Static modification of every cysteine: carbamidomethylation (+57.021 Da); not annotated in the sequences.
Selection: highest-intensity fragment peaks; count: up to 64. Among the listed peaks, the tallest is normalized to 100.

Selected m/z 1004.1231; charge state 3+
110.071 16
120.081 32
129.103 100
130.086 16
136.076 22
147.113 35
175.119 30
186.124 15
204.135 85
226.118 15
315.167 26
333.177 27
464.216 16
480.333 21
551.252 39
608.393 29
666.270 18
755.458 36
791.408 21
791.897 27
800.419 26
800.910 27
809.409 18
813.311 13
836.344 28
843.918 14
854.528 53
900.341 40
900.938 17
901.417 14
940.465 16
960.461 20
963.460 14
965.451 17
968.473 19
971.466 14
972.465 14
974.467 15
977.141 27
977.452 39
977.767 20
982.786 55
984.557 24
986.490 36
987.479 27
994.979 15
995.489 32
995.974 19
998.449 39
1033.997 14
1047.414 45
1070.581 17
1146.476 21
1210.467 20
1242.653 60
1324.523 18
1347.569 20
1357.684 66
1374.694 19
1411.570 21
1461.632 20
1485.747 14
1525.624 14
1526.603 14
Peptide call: RPIIQFVESGDDKNSNYFSM(+15.99)DSMEGK
Match probability: 99%
Modifications: oxidation on M20
Elemental formula: C128H196N34O46S2
Precursor error: -0.3 ppm
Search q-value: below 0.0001
Protein: Tripartite motif-containing protein 29 (TRIM29, Q14134)
Protein positions: 77-102
Species: Homo sapiens
Measured neutral mass: 3009.347 Da
Labelled peaks: 147.113 y1, 204.135 y2, 333.177 y3, 464.216 y4, 551.252 y5, 666.270 y6, 813.311 y7, 900.341 y8, 1047.414 y9, 1210.467 y10, 1324.523 y11, 1411.570 y12, 1525.624 y13, 480.333 b4, 608.393 b5, 755.458 b6, 854.528 b7, 1070.581 b9, 1242.653 b11, 1357.684 b12, 1485.747 b13, 800.419 b14 2+, 843.918 b15 2+, 900.938 b16 2+, 129.103 y1-H2O, 130.086 y1-NH3, 186.124 y2-H2O, 315.167 y3-H2O, 836.344 y8-CH4SO, 1146.476 y10-CH4SO, 175.119 b3-H2O 2+, 791.408 b14-H2O 2+, 791.897 b14-NH3 2+, 982.786 p-CH4SO 3+, 998.449 p-NH3 3+, 120.081 Imm-F, 136.076 Imm-Y

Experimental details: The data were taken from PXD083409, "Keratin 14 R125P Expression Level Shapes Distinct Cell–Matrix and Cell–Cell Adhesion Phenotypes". This sample is of Homo sapiens origin. Sample conditions: material: integrin adhesion complexes from keratinocytes; time: 72 h culture; extract: DTBP-crosslinked integrin adhesion complex isolation, in-gel trypsin digestion. Digestion: trypsin. Acquisition instrument: Q Exactive HF.